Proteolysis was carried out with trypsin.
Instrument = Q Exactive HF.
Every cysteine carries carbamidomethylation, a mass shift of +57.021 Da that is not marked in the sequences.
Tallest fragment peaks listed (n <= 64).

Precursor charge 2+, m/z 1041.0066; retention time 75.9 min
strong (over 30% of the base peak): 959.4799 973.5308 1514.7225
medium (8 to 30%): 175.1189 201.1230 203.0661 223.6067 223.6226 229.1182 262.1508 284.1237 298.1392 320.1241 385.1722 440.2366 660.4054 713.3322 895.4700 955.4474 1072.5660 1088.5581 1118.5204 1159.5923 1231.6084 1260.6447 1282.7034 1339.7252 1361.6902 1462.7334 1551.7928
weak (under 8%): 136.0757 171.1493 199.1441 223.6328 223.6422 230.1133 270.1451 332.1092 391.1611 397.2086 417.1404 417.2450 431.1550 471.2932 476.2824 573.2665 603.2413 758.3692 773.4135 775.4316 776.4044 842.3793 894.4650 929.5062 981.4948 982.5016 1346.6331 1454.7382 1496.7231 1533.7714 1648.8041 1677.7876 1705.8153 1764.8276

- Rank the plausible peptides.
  {"VEFGDATTTADPTDALTISR": "very high"}

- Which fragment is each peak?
  y9 973.53
y13 1361.69
y6 660.41
y10 1088.56
y11 1159.59
y12 1260.64
y14 1462.73
int TADP 385.17
b2 229.12
y1 175.12
int FGD 320.12
int ADP 284.12
a2 201.12
y2 262.15
y15 1533.77
y4 476.28
y16 1648.80
int FGDA 391.16
y17 1705.82
y7 775.43

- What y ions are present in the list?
  y1, y2, y4, y6, y7, y9, y10, y11, y12, y13, y14, y15, y16 and y17.